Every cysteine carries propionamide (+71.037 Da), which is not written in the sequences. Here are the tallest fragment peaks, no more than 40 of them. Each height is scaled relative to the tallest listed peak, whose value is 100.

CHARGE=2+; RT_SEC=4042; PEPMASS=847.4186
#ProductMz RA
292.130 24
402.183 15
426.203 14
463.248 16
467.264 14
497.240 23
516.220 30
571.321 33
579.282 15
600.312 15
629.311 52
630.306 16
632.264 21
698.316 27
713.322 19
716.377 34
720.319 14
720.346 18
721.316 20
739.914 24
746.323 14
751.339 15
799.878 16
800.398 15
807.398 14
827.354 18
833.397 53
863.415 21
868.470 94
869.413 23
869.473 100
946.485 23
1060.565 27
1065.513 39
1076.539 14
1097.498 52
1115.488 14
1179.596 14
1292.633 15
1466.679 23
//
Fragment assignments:
863.415 → y7
1065.513 → y9
1292.633 → y11
1466.679 → y12
402.183 → b3
516.220 → b4
629.311 → b5
713.322 → b6-NH3
Potential peptides:
#1 NICNITTLDEEMVK | very likely, 90%
Modified residues: only the fixed ones
Calculated monoisotopic mass: 1692.8063 Da
Error: +9.7 ppm
Intensity explained: 20%

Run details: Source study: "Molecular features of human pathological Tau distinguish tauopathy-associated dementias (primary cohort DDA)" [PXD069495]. The sample material stems from Homo sapiens. Sample details: material: cerebral cortex; clinical group: Alzheimer disease; extract: sarkosyl-insoluble fraction. Protease: trypsin. The instrument in this experiment was timsTOF Pro.